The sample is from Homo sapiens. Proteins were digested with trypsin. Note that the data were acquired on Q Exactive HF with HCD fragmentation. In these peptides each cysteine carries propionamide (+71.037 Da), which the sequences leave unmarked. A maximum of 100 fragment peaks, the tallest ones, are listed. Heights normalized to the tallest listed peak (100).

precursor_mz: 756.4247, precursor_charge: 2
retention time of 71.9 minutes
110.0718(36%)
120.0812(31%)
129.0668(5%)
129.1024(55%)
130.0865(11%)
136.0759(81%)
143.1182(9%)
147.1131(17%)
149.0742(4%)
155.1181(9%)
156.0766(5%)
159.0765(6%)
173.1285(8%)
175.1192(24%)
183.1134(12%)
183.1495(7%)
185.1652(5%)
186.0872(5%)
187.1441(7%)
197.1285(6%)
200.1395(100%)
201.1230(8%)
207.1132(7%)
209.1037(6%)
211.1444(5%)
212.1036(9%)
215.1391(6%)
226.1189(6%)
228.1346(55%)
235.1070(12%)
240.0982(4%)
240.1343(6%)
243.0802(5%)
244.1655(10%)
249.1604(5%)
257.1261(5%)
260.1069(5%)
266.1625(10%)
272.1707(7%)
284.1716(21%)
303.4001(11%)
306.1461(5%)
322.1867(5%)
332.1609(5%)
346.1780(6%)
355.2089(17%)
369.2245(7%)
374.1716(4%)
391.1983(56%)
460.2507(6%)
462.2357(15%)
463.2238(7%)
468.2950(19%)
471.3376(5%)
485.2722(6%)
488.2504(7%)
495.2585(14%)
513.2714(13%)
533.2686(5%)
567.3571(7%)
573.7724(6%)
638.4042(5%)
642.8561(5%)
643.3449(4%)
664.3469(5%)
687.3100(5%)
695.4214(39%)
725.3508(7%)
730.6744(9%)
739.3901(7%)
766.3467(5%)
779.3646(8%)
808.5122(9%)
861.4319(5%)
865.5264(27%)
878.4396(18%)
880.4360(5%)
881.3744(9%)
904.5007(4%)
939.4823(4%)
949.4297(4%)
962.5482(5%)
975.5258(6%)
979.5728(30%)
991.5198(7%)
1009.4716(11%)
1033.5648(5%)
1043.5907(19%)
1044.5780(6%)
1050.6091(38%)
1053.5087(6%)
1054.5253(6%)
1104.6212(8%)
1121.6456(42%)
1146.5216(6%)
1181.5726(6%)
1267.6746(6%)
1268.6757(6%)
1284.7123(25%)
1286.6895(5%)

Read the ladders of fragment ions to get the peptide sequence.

Precursor: m/z 756.4247; charge: 2+; neutral mass: 1510.835 Da.

y fragments, read from the C-terminus, starting with one water and one proton (19.018):
y1 147.1131: +128.0953 = K
y2 284.1716: +137.0585 = H
y3 355.2089: +71.0373 = A
y4 468.2950: +113.0861 = L/I
y5 567.3571: +99.0621 = V
y6 638.4042: +71.0471 = A
y7 695.4214: +57.0172 = G
y8 808.5122: +113.0908 = L/I
y9 865.5264: +57.0142 = G
y10 979.5728: +114.0464 = N
y11 1050.6091: +71.0363 = A
y12 1121.6456: +71.0365 = A
y13 1284.7123: +163.0667 = Y
From the last y ion to the whole peptide (MH+): 227.13 = a gap that fits A + R, or L/I + N, or Q + V (order open)

b series read N-terminus first; origin at a proton (1.007):
b2 228.1346: +227.1273 = a gap that fits A + R, or L/I + N, or Q + V (order open)
b3 391.1983: +163.0637 = Y
b4 462.2357: +71.0374 = A
b5 533.2686: +71.0329 = A

Together the steps give <gap 227.1273>YAANGLGAVLAHK, with each open stretch written as its mass. Leu and Ile weigh the same, so both are written L.

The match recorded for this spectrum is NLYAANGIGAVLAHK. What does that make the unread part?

227.1273 Da is NL, whose residues add up to 227.127.
Calculated mass 1510.826 Da; observed 1510.835 Da.

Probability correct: 99%
Peak identities: 110.07 Imm-H; 129.07 internal GA; 129.10 y1-H2O; 130.09 y1-NH3; 136.08 Imm-Y; 147.11 y1; 186.09 internal AN; 200.14 a2; 207.11 internal YA-CO; 209.10 internal AH; 228.13 b2; 235.11 internal YA; 257.13 internal AAN; 266.16 y2-H2O; 284.17 y2; 306.15 internal YAA; 322.19 internal LAH; 355.21 y3; 374.17 b3-NH3; 391.20 b3; 462.24 b4; 468.30 y4; 533.27 b5; 567.36 y5; 638.40 y6; 642.86 y13^2; 687.31 b7-NH3; 695.42 y7; 808.51 y8; 865.53 y9; 962.55 y10-NH3; 979.57 y10; 1050.61 y11; 1104.62 y12-NH3; 1121.65 y12; 1267.67 y13-NH3; 1268.68 y13-NH3 iso1; 1284.71 y13